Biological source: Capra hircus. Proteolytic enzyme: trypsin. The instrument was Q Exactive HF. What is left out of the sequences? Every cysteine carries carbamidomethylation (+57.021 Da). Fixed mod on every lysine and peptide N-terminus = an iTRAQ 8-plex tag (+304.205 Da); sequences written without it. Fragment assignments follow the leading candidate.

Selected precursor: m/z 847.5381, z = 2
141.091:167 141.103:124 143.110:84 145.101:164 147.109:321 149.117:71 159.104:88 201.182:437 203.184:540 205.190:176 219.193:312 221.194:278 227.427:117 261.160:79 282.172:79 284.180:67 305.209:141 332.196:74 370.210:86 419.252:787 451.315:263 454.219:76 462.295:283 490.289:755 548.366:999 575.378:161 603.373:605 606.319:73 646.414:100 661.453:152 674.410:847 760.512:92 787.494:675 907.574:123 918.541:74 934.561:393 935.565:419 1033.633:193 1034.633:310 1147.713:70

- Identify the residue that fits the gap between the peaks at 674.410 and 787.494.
  The difference is 113.084, which corresponds to leucine or isoleucine (L/I), residue mass 113.084.

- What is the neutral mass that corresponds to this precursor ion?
  Multiplying (m/z − 1.00728) by 2 gives a neutral mass of 1693.062 Da.

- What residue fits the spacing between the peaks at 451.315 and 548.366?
  The separation is 97.051, consistent with proline (P) at residue mass 97.053.

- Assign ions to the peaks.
  y2 at 548.37, b4 at 674.41, b1 at 419.25, b2 at 490.29, b5 at 787.49, b3 at 603.37, b6 isotope at 935.57, b6 at 934.56, a2 at 462.30, y1 at 451.32, b7 at 1033.63, a3 at 575.38, y3 at 661.45, cleaved tag at 305.21, a4 at 646.41, y4 at 760.51, int. LF at 261.16, int. ALF at 332.20

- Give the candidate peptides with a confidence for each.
  NALALFVLPK [0.99]

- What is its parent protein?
  Thyroxine-binding globulin (SERPINA7, A0A452EC15), residues 286 to 295.

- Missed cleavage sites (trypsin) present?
  Count: 0.

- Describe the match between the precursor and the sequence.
  By calculation the m/z is 847.5449, which means an error of -8.0 ppm.

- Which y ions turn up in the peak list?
  y1, y2, y3 and y4.